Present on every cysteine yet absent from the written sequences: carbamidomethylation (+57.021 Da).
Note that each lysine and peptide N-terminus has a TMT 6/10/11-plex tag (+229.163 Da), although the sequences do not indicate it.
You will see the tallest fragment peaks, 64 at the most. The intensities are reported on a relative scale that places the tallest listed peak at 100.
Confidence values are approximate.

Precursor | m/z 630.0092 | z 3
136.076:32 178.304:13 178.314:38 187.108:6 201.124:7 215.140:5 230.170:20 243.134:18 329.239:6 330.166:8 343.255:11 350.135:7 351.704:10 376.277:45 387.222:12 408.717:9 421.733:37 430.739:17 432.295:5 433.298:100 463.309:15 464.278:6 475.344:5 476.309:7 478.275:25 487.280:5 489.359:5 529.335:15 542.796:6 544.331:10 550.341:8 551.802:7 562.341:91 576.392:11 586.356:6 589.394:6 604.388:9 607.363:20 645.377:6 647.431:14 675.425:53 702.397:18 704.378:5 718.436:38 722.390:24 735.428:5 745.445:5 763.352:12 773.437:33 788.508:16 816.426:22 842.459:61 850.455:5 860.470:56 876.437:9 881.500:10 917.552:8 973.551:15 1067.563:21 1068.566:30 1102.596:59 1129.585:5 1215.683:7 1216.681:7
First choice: VFLEYADVDGSSK - secure
Mods: only the fixed ones
Molecular formula: C80[13C]8H136N16[15N]2O27
Theoretical neutral mass: 1887.0031 Da
Bonds covered: 11 of 12
Assigned peaks:
| m/z | ion |
|---|---|
| 376.277 | y1 |
| 718.436 | b4 |
| 136.076 | immonium Y |
| 722.390 | y5 |
| 1067.563 | b7 |
| 607.363 | y4 |
| 230.170 | cleaved tag |
| 463.309 | y2 |
| 881.500 | b5 |
| 550.341 | y3 |
| 476.309 | b2 |
| 589.394 | b3 |
| 329.239 | b1 |
| 704.378 | y5-H2O |

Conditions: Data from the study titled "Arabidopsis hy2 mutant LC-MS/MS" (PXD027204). Organism: Arabidopsis thaliana. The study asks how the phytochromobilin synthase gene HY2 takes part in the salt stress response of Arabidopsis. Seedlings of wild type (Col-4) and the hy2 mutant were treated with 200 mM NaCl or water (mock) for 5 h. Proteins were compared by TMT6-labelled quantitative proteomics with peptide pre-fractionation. Sample conditions: strain: Col-4; material: seedlings; genotype: wild type; medium: half-strength Murashige and Skoog, 1% sucrose, agar; fraction: 5. Digested with trypsin. How were the spectra acquired? On Orbitrap Fusion Lumos, using HCD.